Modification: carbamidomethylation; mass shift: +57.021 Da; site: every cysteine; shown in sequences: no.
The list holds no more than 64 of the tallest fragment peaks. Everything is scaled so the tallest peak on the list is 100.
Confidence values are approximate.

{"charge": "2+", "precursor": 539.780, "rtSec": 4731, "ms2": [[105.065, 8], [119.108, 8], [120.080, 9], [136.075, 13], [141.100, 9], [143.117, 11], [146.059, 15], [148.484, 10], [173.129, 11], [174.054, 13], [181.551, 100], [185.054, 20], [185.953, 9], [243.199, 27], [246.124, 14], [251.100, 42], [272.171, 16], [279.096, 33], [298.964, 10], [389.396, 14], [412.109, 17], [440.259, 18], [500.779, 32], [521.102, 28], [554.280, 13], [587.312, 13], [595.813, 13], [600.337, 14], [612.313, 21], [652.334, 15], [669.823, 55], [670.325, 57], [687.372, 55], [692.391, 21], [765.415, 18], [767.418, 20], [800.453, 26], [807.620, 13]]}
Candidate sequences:
1. DYLSSLQPR, very high
Modified residues: none
Calculated mass: 1077.5455 Da
Explained intensity: 24%
Backbone bonds with an ion: 4 of 8
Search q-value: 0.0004
Protein: THO complex subunit 5 homolog (Thoc5, Q8BKT7)
Residues: 224-232
Observed mass: 1077.545 Da
Fragment annotation:
mz,ion
136.075,imm Y
251.100,a2+
272.171,y2+
279.096,b2+
600.337,y5+
687.372,y6+
800.453,y7+

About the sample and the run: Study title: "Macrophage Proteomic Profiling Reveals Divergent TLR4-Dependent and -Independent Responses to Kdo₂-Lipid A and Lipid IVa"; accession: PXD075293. Taxonomy: Mus musculus. Recorded for this sample: strain: immortalized bone-marrow-derived macrophages (iBMDM); material: cells; genotype: AOAH knockout; treatment: Pam3CSK4 priming then transfected Kdo2-lipid A (double stimulation); time: 6 h priming then 24 h transfection. Proteins were subjected to digestion with trypsin. Spectra were acquired by HCD fragmentation; the instrument was LTQ Orbitrap Elite.